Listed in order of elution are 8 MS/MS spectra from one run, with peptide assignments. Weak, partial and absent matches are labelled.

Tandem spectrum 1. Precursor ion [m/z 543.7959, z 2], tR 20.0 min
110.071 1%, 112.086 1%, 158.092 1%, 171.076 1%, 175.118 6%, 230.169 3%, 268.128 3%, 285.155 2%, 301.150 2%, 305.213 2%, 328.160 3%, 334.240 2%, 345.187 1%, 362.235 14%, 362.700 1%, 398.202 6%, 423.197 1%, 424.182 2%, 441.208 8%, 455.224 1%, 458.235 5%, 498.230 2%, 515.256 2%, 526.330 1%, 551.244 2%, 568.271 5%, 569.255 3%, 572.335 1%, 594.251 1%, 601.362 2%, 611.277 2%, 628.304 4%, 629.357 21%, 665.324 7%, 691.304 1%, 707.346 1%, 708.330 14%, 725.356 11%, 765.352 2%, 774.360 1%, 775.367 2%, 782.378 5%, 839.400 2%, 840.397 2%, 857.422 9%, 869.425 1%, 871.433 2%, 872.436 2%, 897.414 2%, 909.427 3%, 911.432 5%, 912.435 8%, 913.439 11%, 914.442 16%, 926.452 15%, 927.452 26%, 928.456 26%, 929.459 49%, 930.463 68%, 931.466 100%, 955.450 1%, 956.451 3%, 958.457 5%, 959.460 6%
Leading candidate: (tmtpro)-GPP(ox)GP(ox)P(ox)GR [0.75]
What each peak is: R-NH3 immonium = 112.086, y1-NH3 = 158.092, y1 = 175.118, whole tag = 305.213, y3-NH3 = 328.160, a1 = 334.240, y3 = 345.187, b1 = 362.235, y4-NH3 = 441.208, y4 = 458.235, y5-NH3 = 498.230, y5 = 515.256, b3 = 572.335, a4 = 601.362, y6-NH3 = 611.277, y6 = 628.304, b4 = 629.357, y7-NH3 = 708.330, y7 = 725.356

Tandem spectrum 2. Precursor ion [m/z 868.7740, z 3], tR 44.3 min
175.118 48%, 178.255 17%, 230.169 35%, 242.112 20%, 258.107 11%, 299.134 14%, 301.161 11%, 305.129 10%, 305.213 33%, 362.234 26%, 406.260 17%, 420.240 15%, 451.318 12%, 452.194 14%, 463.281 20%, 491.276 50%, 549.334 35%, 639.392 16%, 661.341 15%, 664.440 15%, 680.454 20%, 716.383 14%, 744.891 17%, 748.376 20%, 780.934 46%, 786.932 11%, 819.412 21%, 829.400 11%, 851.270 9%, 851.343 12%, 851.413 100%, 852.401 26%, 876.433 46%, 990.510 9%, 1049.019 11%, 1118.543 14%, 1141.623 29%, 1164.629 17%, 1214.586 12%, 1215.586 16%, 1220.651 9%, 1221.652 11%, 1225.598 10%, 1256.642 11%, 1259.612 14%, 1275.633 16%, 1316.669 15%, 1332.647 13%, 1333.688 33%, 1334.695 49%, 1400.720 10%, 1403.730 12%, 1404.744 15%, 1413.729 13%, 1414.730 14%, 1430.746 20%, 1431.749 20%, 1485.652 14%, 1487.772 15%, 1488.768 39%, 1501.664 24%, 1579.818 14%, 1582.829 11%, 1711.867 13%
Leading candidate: (tmtpro)-GEP(ox)GSAGP(ox)QGPP(ox)GPSGEEGK(tmtpro)R [0.70]
What each peak is: y1 = 175.118, int. AGP(ox) = 242.112, int. P(ox)GS = 258.107, int. GP(ox)Q = 299.134, whole tag = 305.213, b1 = 362.234, a2 = 463.281, b2 = 491.276, b4 = 661.341, y3 = 664.440, b5 = 748.376, b6 = 819.412, b7 = 876.433, y9 = 1220.651, y9 13C = 1221.652, y10-NH3 = 1316.669, y10 = 1333.688, y10 13C = 1334.695, y11-NH3 = 1413.729, y11-NH3 13C = 1414.730, y11 = 1430.746, y11 13C = 1431.749, y12 = 1487.772

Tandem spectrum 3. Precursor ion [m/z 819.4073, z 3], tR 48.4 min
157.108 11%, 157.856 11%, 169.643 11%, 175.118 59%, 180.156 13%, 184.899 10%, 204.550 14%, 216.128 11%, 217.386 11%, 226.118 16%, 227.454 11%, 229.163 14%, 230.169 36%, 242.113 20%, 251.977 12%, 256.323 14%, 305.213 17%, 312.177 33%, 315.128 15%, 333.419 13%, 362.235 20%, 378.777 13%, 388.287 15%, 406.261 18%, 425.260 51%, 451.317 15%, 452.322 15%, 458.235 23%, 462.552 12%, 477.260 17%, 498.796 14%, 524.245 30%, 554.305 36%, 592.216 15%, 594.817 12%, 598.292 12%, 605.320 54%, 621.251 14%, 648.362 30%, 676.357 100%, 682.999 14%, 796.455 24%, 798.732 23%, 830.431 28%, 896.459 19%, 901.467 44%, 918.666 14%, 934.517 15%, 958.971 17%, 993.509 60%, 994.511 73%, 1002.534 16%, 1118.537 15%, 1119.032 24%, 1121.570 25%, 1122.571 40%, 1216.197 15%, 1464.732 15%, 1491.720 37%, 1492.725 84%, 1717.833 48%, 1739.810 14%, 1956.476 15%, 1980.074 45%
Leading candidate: (tmtpro)-GDAGAPGAP(ox)GSQGAPGLQGMPGER with an M+1 precursor [0.35]; (tmtpro)-GDAGAPGAPGSQGAP(ox)GLQGMPGER with an M+1 precursor [0.35]; (tmtpro)-GDAGAPGAPGSQGAPGLQGM(ox)PGER with an M+1 precursor [0.10]
What each peak is for the leading candidate: y1-H2O = 157.108, y1 = 175.118, int. GAP = 226.118, int. GAP(ox) = 242.113, whole tag = 305.213, int. DAGA = 315.128, b1 = 362.235, y4 = 458.235, b2 = 477.260, b4 = 605.320, a5 = 648.362, b5 = 676.357, b7 = 830.431, b8 = 901.467

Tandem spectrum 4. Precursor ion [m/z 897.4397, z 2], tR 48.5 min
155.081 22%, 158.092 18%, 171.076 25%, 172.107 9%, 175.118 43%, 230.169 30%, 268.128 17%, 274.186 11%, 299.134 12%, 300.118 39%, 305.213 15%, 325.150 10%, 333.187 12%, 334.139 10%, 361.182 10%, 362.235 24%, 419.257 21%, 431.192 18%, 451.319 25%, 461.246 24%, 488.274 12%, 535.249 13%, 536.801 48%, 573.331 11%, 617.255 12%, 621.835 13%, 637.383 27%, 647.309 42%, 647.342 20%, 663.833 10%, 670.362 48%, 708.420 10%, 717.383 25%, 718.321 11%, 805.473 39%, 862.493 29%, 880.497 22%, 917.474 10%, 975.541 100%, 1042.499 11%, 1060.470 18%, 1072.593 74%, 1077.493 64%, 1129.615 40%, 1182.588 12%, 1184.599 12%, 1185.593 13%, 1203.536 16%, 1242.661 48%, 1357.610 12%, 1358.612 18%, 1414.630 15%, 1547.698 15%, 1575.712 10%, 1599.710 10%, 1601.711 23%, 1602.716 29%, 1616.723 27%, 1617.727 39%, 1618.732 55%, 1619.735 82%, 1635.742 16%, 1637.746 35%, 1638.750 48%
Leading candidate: (tmtpro)-GGP(ox)GQPGFEGEQGTR [0.45]
What each peak is: y1-NH3 = 158.092, y1 = 175.118, int. P(ox)GQ = 299.134, whole tag = 305.213, y3 = 333.187, int. GFE = 334.139, b1 = 362.235, b2 = 419.257, int. PGFE = 431.192, y4 = 461.246, int. PGFEGE = 617.255, y6 = 647.309, b5 = 717.383, y10-NH3 = 1060.470, y10 = 1077.493, y13-H2O = 1357.610, y13-H2O 13C = 1358.612, y14-H2O = 1414.630

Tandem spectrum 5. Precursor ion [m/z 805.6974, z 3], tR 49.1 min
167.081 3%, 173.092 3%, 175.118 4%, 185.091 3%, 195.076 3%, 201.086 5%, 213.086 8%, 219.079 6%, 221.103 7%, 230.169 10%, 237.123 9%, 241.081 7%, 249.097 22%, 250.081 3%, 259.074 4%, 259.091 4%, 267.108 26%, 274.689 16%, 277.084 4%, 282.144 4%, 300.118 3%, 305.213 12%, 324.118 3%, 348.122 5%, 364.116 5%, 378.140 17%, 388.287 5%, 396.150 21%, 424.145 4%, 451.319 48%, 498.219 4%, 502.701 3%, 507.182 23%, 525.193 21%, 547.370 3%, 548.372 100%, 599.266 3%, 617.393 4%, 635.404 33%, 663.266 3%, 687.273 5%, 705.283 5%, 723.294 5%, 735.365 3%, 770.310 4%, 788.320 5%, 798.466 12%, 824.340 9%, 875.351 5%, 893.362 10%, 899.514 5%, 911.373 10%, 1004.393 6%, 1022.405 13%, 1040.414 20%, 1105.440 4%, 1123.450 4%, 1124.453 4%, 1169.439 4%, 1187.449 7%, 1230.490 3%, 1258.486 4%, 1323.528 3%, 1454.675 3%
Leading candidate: EHEEPTTSEM(ox)AEETYSPK(tmtpro) [0.99]
Cleavages seen: 14 of 17
What each peak is: int. SP-H2O = 167.081, int. AE-CO = 173.092, int. SP = 185.091, int. AE = 201.086, int. M(ox)A = 219.079, int. EE-H2O = 241.081, b2-H2O = 249.097, int. EM(ox)-H2O = 259.074, int. EE = 259.091, b2 = 267.108, y2++ = 274.689, int. EM(ox) = 277.084, whole tag = 305.213, int. EM(ox)A = 348.122, int. SEM(ox) = 364.116, b3-H2O = 378.140, b3 = 396.150, y1 = 451.319, b4-H2O = 507.182, b4 = 525.193, y2 = 548.372, y3-H2O = 617.393, y3 = 635.404, int. PTTSEM(ox) = 663.266, b6-H2O = 705.283, b6 = 723.294, y4 = 798.466, b7 = 824.340, b8-H2O = 893.362, y5 = 899.514, b8 = 911.373, b9-H2O = 1022.405, b9 = 1040.414, b10-CH4SO = 1123.450, b10-CH4SO 13C = 1124.453, b10-H2O = 1169.439, b10 = 1187.449, a11 = 1230.490, b11 = 1258.486, b12-CH4SO = 1323.528

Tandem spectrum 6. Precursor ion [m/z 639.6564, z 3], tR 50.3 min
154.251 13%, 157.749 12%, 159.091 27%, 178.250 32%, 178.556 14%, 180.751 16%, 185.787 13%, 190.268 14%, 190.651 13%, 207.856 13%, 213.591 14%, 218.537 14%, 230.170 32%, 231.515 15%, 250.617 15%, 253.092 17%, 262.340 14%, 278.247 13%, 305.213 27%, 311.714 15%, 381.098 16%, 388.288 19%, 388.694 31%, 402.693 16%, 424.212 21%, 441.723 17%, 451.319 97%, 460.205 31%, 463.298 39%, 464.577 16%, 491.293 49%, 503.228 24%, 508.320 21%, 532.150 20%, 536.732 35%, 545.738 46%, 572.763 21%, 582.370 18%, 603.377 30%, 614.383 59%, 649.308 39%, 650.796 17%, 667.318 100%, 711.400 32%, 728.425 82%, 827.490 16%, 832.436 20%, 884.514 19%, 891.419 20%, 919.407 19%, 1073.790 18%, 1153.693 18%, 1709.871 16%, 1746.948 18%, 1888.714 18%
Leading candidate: (tmtpro)-W(ox)C(cam)HDNGVNYK(tmtpro) [0.55]; (tmtpro)-WC(cam)H(ox)DNGVNYK(tmtpro) [0.15]
What each peak is for the leading candidate: W immonium = 159.091, int. HD = 253.092, whole tag = 305.213, b3++ = 402.693, y1 = 451.319, b4++ = 460.205, b6-H2O++ = 536.732, b6++ = 545.738, y2 = 614.383, b2-H2O = 649.308, b2 = 667.318, y3-NH3 = 711.400, y3 = 728.425, y4 = 827.490, y5 = 884.514, b4 = 919.407

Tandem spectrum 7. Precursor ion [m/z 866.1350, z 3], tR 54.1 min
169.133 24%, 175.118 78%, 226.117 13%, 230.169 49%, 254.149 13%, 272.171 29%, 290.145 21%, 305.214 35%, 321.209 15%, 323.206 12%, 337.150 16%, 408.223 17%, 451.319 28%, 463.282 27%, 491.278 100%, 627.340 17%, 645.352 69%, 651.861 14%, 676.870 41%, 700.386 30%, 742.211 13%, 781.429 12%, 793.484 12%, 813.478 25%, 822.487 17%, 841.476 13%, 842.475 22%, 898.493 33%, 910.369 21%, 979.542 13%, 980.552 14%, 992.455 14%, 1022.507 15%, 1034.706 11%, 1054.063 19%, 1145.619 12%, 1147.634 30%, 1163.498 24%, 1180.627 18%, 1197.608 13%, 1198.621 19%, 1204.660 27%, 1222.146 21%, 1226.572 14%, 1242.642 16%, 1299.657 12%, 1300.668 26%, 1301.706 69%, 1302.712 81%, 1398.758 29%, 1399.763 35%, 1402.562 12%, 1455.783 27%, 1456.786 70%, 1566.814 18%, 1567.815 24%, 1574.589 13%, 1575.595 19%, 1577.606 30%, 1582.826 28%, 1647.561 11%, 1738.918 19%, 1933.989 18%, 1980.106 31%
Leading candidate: no confident match

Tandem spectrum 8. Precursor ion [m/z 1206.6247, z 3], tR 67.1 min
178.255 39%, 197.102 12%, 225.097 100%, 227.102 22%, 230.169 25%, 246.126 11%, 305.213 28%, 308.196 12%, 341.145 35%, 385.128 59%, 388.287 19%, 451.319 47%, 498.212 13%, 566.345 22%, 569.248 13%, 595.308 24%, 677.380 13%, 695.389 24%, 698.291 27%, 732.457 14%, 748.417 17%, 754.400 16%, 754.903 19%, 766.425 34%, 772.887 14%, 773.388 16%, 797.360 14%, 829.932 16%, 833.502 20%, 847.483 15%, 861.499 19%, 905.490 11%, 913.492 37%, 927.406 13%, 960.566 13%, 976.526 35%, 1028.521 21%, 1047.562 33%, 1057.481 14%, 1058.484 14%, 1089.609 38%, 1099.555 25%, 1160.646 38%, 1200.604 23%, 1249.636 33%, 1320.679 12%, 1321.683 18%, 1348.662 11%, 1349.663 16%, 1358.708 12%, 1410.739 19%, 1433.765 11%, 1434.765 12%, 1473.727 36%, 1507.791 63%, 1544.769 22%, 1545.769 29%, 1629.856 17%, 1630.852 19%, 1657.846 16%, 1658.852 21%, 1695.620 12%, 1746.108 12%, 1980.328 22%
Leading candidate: SHC(cam)IAEVEK(tmtpro)DAIPENLPPLTADFAEDK(tmtpro) [0.99]
Cleavages seen: 20 of 26
What each peak is: a2 = 197.102, b2 = 225.097, int. PE = 227.102, whole tag = 305.213, int. LPP = 308.196, int. PEN = 341.145, b3 = 385.128, y1 = 451.319, b4 = 498.212, y2 = 566.345, b5 = 569.248, int. PPLTAD = 595.308, y3-H2O = 677.380, y3 = 695.389, b6 = 698.291, int. K(tmtpro)DAI = 732.457, y4-H2O = 748.417, y11++ = 754.400, y11++ 13C = 754.903, y4 = 766.425, b11++ = 772.887, b11++ 13C = 773.388, b7 = 797.360, y5 = 913.492, y6 = 1028.521, y7 = 1099.555, y8 = 1200.604, b9 = 1358.708, y10 = 1410.739, b10 = 1473.727, y11 = 1507.791, b11 = 1544.769, b11 13C = 1545.769, a12 = 1629.856, a12 13C = 1630.852, b12 = 1657.846, b12 13C = 1658.852

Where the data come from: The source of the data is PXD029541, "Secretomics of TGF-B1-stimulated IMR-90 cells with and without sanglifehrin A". Taxon: Homo sapiens. The study asks whether the natural product sanglifehrin A, which targets the collagen chaperone cyclophilin B, reduces collagen secretion by activated myofibroblasts. The secreted proteins of TGF-beta1-stimulated IMR-90 lung fibroblasts, with and without sanglifehrin A, were profiled by TMT-labelled quantitative proteomics. Each run holds a fraction of one multiplexed pool. Recorded for this sample: strain: IMR-90; material: lung fibroblast culture supernatant (secretome); method: TMT multiplexed, Orbitrap Fusion Lumos; extract: tryptic peptides. Protein cleavage by trypsin.